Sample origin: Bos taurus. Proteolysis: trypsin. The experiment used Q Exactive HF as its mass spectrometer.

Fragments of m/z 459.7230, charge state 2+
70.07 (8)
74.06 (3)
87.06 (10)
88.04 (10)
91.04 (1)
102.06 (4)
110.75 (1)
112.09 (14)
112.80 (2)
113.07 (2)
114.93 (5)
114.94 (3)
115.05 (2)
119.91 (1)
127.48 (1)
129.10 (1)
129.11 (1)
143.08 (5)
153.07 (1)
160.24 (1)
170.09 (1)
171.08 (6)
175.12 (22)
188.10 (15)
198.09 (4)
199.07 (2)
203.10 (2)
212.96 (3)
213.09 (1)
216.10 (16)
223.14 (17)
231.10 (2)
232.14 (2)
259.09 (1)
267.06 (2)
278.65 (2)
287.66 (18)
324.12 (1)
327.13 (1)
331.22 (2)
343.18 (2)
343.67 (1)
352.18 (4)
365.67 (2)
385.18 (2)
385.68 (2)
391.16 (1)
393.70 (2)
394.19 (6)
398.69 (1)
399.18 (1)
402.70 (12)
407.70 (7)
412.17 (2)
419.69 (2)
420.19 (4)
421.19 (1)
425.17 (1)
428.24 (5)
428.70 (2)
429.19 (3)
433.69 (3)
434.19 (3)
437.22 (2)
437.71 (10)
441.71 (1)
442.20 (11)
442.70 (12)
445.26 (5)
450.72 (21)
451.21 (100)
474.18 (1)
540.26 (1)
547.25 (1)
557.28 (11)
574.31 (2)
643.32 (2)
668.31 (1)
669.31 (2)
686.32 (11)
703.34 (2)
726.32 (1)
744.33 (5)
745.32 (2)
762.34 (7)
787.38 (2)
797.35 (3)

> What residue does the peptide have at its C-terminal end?
Arginine, R.

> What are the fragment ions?
175.12 is y1 +R, 331.22 is y2 +R, 445.26 is y3 +N, 574.31 is y4 +E, 287.66 is y4²⁺, 703.34 is y5 +E, 352.18 is y5²⁺, 402.70 is y6²⁺ +T, 216.10 is b2 +NT, 474.18 is b4 +EE, 744.33 is b6 +NR, 428.24 is y3-NH3, 557.28 is y4-NH3, 278.65 is y4-H2O²⁺, 686.32 is y5-NH3, 343.67 is y5-NH3²⁺, 393.70 is y6-H2O²⁺, 394.19 is y6-NH3²⁺, 198.09 is b2-H2O, 199.07 is b2-NH3, 327.13 is b3-H2O, 726.32 is b6-H2O, 87.06 is a1, 188.10 is a2, 450.72 is p-H2O²⁺, 451.21 is p-NH3²⁺, 203.10 is TE-CO internal, 213.09 is TE-H2O internal, 231.10 is TE internal, 259.09 is EE internal, 74.06 is imm(T), 102.06 is imm(E), 112.09 is imm(R-NH3), 129.11 is imm(R)

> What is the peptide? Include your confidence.
NTEENRR
Confidence in the match: high, 99%

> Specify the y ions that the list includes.
y1, y2, y3, y4, y5 and y6.

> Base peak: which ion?
m/z 451.21 is labelled p-NH3²⁺, which refers to the whole peptide after loss of ammonia.

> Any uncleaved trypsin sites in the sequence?
1 (after R6).